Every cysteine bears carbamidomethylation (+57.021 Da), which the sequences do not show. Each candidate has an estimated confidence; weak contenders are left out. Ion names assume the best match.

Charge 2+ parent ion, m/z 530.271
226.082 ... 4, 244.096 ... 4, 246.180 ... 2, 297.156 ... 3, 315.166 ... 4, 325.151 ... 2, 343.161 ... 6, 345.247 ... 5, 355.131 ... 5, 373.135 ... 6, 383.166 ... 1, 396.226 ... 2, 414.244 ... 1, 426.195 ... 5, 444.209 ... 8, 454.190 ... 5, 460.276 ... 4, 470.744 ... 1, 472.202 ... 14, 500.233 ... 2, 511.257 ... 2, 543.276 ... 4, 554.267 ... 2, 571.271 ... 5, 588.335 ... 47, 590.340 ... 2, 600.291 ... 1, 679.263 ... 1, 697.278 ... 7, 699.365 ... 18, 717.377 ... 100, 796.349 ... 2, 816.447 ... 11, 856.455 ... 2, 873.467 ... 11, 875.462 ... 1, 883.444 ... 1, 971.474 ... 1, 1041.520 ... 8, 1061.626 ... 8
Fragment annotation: b3-H2O (226.082) | b3 (244.096) | y2 (246.180) | a4 (315.166) | b4-H2O (325.151) | b4 (343.161) | y3 (345.247) | int(EGAD) (373.135) | a5 (444.209) | b5-H2O (454.190) | y4 (460.276) | b5 (472.202) | y6 (588.335) | b8-H2O (697.278) | y7-H2O (699.365) | y7 (717.377) | b9-H2O (796.349) | y8 (816.447) | y9 (873.467)
Suggested sequence: (+27.99)-ASGVEGADVVK
Chance of being right: 75%
Other possibilities: AS(+27.99)GVEGADVVK, 10%
The peaks do not settle the modification site.
Protein: Hexokinase-1 (Hk1, P17710)
Residues: 233-243
Measured neutral mass: 1058.527 Da

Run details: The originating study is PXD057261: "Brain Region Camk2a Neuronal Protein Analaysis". Taxonomy: Mus musculus. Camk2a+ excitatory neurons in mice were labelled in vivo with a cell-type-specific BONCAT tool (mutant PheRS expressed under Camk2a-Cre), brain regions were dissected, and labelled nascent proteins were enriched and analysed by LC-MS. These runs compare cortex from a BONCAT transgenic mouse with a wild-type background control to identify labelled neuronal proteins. Experimental condition: extract: BONCAT-labelled protein enrichment (DBCO beads). The digesting enzyme was trypsin. Instrument: timsTOF Pro.